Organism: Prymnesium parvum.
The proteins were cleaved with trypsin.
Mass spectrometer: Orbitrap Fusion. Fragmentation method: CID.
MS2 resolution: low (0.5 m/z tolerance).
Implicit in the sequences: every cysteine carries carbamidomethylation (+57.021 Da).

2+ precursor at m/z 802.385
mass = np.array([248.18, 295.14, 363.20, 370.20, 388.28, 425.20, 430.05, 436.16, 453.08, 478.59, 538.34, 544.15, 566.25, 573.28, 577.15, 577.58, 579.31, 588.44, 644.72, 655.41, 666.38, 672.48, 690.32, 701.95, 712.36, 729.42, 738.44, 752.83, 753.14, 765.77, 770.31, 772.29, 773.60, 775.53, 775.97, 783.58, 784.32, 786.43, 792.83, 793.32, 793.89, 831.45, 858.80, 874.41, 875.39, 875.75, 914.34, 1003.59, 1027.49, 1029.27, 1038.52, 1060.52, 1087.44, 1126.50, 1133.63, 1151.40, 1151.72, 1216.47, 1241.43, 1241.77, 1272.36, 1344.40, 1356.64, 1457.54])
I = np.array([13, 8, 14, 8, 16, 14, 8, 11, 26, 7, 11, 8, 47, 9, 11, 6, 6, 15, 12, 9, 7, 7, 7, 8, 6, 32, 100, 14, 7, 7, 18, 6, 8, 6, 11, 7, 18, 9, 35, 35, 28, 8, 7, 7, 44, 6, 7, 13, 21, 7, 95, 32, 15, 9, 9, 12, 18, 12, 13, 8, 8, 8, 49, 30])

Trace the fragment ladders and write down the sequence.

Converting the precursor at m/z 802.385 (2+) to neutral mass gives 1602.755 Da.

y ions in order from the C-terminus, measured from water plus a proton (19.018):
y2 248.18: +229.16 = a gap that fits D + N, or K/Q + T (order open)
y3 363.20: +115.02 = D
y5 577.15: +213.95 = a gap that fits D + V, or L/I + T (order open)
y6 690.32: +113.17 = L/I
y8 875.39: +185.07 = a gap that fits A + N, or G + K/Q (order open)
y9 1038.52: +163.13 = Y
y10 1151.72: +113.20 = L/I
How far from the last y ion to MH+? 452.04 = a gap, not read here

b ladder as read from the N-terminus, with a proton (1.007) as the base:
b(n) 453.08: +452.07 = a gap, not read here
b(n) 566.25: +113.17 = L/I
b(n) 729.42: +163.17 = Y
b(n) 786.43: +57.01 = G
b(n) 914.34: +127.91 = K/Q
b(n) 1027.49: +113.15 = L/I
b(n) 1126.50: +99.01 = V
b(n) 1356.64: +230.14 = a gap that fits D + D, or E + T, or M + V (order open)
b(n) 1457.54: +100.90 = T
What is left from the last b ion to MH+ less water: 128.21 = K/Q

From b 1126.50, y 363.20 and the neutral mass: 115.07 = D

Result: [452.07]LYG(K/Q)LVDDT(K/Q), incomplete where a mass is shown. Each L may be isoleucine.

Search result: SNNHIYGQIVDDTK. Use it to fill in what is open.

452.07 Da is SNNH, whose residues add up to 452.177.
The peptide's calculated mass is 1602.764 Da.

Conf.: confident
Peak identities: y2 at 248.18, y3 at 363.20, y5 at 577.15, y6 at 690.32, y8 at 875.39, y9 at 1038.52, y10 at 1151.72, y12^2 at 701.95, b4 at 453.08, b5 at 566.25, b6 at 729.42, b7 at 786.43, b8 at 914.34, b9 at 1027.49, b10 at 1126.50, b12 at 1356.64, b13 at 1457.54, y6-H2O at 672.48, y10-H2O at 1133.63, b4-NH3 at 436.16, b6-NH3 at 712.36, a4 at 425.20, a5 at 538.34, parent-H2O^2 at 793.32